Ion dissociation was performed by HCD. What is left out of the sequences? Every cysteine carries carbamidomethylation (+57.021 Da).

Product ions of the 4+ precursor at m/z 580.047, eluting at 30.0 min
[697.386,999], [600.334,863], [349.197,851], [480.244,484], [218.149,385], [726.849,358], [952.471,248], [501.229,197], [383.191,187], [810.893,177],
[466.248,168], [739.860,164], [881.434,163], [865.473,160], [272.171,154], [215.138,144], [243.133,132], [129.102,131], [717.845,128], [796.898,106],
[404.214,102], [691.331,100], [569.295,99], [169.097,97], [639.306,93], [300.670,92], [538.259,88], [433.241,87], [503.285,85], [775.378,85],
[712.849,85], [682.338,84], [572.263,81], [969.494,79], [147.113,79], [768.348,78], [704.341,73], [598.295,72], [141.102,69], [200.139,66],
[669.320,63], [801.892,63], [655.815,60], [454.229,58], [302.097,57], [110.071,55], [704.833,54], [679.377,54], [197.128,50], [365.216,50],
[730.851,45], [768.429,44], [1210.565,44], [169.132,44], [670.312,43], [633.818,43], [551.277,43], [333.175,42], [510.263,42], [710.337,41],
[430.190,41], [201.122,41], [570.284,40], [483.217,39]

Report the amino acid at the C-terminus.
Lysine (K)

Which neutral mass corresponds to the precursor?
Taking the proton mass 1.00728 off the m/z and then multiplying by 4 gives 2316.159 Da.

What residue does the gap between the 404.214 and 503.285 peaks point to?
The observed gap, 99.071, agrees with the residue mass of valine (V), 99.068.

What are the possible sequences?
IESAHTELAKDDAAPAPPVADAK [99%]

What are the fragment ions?
147.11: y1
218.15: y2
333.18: y3
404.21: y4
503.29: y5
600.33: y6
300.67: y6^2
697.39: y7
349.20: y7^2
768.43: y8
865.47: y9
433.24: y9^2
243.13: b2
538.26: b5
639.31: b6
768.35: b7
881.43: b8
952.47: b9
598.30: b11^2
655.82: b12^2
691.33: b13^2
726.85: b14^2
775.38: b15^2
810.89: b16^2
129.10: y1-H2O
200.14: y2-H2O
201.12: y2-NH3
679.38: y7-H2O
383.19: b4-H2O
717.85: b14-H2O^2
801.89: b16-H2O^2
215.14: a2
510.26: a5
141.10: int AP-CO
169.10: int AP
169.13: int PV-CO
197.13: int PV
302.10: int DDA
365.22: int APPV
430.19: int AKDD
454.23: int PVADA
480.24: int PPVAD
551.28: int PPVADA
110.07: immonium H

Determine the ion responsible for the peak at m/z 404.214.
Assignment for m/z 404.214: y4, i.e. the last 4 residues (ADAK), charge 1+.